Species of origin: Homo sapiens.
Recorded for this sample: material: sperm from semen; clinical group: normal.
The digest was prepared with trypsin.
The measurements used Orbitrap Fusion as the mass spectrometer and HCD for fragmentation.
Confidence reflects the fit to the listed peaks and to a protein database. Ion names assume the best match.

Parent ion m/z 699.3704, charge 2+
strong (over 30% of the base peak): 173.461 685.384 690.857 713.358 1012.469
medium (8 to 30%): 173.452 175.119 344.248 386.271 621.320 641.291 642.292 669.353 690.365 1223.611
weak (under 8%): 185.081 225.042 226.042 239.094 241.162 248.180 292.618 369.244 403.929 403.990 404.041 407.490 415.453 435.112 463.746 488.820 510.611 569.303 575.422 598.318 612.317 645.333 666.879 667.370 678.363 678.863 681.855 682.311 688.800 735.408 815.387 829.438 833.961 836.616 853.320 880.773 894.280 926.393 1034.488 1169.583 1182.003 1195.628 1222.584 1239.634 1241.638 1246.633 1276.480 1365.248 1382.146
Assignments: 175.119 = y1 +R, 569.303 = y5, 713.358 = y7 +SG, 1012.469 = y10 +PSD, 386.271 = b1 +[TMT6plex]-R, 685.384 = b4 +PSD, 829.438 = b6 +SG, 463.746 = b7++ +P, 1223.611 = b10 +PAE, 612.317 = b10++, 667.370 = b4-H2O, 1195.628 = a10, 690.365 = precursor-H2O++, 690.857 = precursor-NH3++
Possible identities:
1) [TMT6plex]-RPSDSGPPAER - probable, 90%
Chemical formula: C55[13C]4H97N18[15N]O20
Theoretical neutral mass: 1396.7262 Da
Cleavages seen: 5 of 10
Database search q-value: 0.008
Residues the ladder does not order: P2-D4, S5-G6, P8-E10